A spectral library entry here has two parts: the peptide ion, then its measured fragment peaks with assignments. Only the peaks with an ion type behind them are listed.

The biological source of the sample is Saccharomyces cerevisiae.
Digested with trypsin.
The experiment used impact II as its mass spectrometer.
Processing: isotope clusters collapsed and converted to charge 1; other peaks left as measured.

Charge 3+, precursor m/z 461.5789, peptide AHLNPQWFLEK
209.106 100 b2
258.146 43 y2-H2O
267.147 18 b5^2
276.155 64 y2
322.189 89 b3
389.237 39 y3
408.233 39 a4
419.208 19 b4-NH3
436.232 97 b4
474.260 25 y7^2
533.281 18 b5
536.309 60 y4
559.266 19 PQWF internal
661.342 22 b6
722.384 50 y5
833.416 32 y6-NH3
Confidence: 99%